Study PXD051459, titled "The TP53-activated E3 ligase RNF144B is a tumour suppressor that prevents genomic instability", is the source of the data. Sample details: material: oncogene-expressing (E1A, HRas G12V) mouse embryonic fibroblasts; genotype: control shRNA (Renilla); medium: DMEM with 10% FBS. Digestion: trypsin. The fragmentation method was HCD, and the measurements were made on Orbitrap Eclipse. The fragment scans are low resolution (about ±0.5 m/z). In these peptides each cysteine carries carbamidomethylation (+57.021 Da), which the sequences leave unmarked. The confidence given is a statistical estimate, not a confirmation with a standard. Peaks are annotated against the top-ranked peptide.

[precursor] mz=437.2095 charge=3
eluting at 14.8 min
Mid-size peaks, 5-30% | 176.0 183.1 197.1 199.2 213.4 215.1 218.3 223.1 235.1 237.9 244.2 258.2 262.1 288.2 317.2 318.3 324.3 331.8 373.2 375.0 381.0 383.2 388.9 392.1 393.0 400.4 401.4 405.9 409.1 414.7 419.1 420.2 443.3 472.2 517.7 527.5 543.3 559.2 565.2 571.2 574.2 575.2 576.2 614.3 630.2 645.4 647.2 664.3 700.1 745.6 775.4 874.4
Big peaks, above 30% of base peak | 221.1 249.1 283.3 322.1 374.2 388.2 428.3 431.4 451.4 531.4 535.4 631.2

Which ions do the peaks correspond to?
535.4 y4
373.2 y6^2+ +PL
451.4 y7^2+ +R
531.4 y8^2+ +C
249.1 b2 +(pyro)-QH
409.1 b3 +C
565.2 b4 +R
283.3 b4^2+
331.8 b5^2+ +P
775.4 b6 +L
388.2 b6^2+
874.4 b7 +V
517.7 b8^2+ +C
258.2 y2-H2O
419.1 y3-NH3
392.1 b3-NH3
221.1 a2
431.4 prec-H2O^3+

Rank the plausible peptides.
(pyro)-QHCRPLVCEK
Est. probability: 0.99

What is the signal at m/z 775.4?
m/z 775.4 is labelled b6, which refers to the first 6 residues (QHCRPL), charge 1+.

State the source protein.
Nucleolar protein 14 (Nop14, Q8R3N1), residues 751 to 760.

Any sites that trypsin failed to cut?
No missed sites.